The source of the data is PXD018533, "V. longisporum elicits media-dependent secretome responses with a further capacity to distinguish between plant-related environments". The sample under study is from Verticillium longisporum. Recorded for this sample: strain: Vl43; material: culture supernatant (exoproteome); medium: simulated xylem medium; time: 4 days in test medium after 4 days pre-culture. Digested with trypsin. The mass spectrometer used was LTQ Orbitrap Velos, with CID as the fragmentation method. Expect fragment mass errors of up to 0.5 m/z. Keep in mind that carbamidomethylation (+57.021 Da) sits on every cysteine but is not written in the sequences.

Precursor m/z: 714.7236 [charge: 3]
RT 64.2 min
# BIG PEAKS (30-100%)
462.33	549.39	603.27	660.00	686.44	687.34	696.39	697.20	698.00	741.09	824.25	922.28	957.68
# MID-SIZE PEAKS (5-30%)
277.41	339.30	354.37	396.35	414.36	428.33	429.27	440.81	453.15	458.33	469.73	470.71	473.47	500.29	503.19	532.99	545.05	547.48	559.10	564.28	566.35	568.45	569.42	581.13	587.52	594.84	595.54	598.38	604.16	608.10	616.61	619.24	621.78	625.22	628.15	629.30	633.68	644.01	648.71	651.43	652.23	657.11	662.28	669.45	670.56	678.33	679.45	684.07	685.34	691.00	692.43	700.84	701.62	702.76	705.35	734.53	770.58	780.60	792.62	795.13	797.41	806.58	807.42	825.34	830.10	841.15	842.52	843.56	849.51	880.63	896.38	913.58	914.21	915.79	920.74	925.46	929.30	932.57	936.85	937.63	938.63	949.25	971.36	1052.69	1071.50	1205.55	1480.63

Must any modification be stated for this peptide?
None to report.

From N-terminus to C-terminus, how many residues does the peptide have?
The peptide is 21 residues long.

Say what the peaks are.
462.33 is y4, 549.39 is y5 +S, 662.28 is y6 +I, 880.63 is y8 +FA, 1205.55 is y11 +PDI, 603.27 is y11 2+, 660.00 is y12 2+ +I, 922.28 is y18 2+, 957.68 is y19 2+ +A, 428.33 is b5, 598.38 is b7 +GI, 937.63 is b10 +ILI, 469.73 is b10 2+, 741.09 is b15 2+, 841.15 is b17 2+ +IS, 339.30 is b4-H2O, 806.58 is b9-H2O, 807.42 is b9-NH3, 696.39 is b14-H2O 2+, 938.63 is b10 isotope

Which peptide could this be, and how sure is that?
NNAGAGIILIPDIFAISNNSK
Estimated probability: 0.99

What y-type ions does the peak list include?
y4, y5, y6, y8, y11, y12, y18 and y19.

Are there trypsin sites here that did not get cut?
Missed cleavages: none.